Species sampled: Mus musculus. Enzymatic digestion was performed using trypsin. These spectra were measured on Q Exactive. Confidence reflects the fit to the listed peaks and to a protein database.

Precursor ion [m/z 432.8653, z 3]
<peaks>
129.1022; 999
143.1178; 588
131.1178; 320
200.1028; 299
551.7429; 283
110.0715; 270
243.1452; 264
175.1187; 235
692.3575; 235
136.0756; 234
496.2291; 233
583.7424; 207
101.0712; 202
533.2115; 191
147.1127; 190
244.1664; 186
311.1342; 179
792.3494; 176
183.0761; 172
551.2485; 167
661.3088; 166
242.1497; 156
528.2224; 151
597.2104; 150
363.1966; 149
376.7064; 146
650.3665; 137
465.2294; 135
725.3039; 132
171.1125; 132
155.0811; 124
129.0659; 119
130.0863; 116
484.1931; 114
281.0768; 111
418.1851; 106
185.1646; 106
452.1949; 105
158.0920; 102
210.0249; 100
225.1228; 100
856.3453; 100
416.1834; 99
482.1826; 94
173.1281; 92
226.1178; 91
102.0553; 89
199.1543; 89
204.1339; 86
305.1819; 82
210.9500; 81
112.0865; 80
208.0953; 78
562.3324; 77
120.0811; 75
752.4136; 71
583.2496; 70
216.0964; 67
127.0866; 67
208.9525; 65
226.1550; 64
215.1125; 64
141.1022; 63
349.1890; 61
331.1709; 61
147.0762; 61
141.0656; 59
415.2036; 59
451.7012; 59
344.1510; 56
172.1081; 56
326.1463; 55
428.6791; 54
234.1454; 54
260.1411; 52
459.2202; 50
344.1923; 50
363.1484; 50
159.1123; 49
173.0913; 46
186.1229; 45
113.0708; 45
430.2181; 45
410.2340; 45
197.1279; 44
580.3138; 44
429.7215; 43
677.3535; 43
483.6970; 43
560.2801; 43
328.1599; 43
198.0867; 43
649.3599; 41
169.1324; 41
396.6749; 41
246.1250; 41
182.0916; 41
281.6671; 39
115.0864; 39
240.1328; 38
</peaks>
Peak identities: 175.1187 is y1+ | 482.1826 is y3+ | 597.2104 is y4+ | 725.3039 is y5+ | 856.3453 is y6+ | 428.6791 is y6++ | 528.2224 is y8++ | 242.1497 is b2+ | 158.0920 is y1-NH3+ | 418.1851 is y3-CH4SO+ | 533.2115 is y4-CH4SO+ | 661.3088 is y5-CH4SO+ | 792.3494 is y6-CH4SO+ | 396.6749 is y6-CH4SO++ | 483.6970 is y7-H2O++ | 484.1931 is y7-NH3++ | 583.2496 is y9-H2O++ | 583.7424 is y9-NH3++ | 225.1228 is b2-NH3+ | 101.0712 is immonium Q | 112.0865 is immonium R-NH3
Peptide call: LQAQMKDC(cam)M(ox)R (good)
PTMs: carbamidomethylation on C8 and oxidation on M9
Chemical formula: C50H89N17O17S3
Theoretical neutral mass: 1295.5784 Da
Precursor error: -3.4 ppm
Share of listed intensity explained: 23%
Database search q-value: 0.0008
Protein match: Myosin-9 (Myh9, Q8VDD5)
Neutral mass: 1295.574 Da